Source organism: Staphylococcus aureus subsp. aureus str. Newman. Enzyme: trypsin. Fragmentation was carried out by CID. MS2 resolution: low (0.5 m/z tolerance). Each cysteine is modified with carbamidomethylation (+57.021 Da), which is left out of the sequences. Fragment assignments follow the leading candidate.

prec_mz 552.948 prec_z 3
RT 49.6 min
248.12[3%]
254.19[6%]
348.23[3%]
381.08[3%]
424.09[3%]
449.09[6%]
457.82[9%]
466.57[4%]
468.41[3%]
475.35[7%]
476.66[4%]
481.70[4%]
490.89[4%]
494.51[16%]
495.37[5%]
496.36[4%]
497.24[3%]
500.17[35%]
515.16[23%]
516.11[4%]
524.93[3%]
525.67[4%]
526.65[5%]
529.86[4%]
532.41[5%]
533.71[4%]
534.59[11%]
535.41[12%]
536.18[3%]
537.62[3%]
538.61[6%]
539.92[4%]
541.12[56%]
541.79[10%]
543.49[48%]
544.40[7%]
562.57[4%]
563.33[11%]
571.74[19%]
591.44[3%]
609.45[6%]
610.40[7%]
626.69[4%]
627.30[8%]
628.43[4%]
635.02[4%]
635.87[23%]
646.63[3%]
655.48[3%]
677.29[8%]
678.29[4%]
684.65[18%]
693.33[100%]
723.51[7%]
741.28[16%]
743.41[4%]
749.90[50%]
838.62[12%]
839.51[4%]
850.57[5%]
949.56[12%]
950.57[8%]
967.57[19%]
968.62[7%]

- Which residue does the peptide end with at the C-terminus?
  Arginine, symbol R.

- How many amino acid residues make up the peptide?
  14 residues long.

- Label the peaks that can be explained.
  348.23 = y2 +YR[+10.0083]; 563.33 = y4 +NT; 677.29 = y5 +N; 457.82 = y7^2+ +K[+8.0142]T; 571.74 = y9^2+ +ID; 635.87 = y10^2+ +Q; 693.33 = y11^2+ +D; 749.90 = y12^2+ +I; 500.17 = y12^3+; 743.41 = b7; 490.89 = b9^2+ +K[+8.0142]T; 655.48 = b12^2+ +NNT; 515.16 = b5 or y8^2+; 684.65 = y11-H2O^2+ or y11-NH3^2+; 741.28 = y12-H2O^2+ or y12-NH3^2+; 678.29 = y5 isotope

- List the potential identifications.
  GTIDQIDK[+8.0142]TNNTYR[+10.0083] [99%]

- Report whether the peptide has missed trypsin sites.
  Missed cleavages: none.

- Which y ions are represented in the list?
  y2, y4, y5, y7, y9, y10, y11 and y12.

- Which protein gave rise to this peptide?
  Clumping factor A (clfA, Q53653), residues 382 to 395.

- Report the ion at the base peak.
  m/z 693.33 is identified as y11^2+, representing the last 11 residues (DQIDKTNNTYR), charge 2+.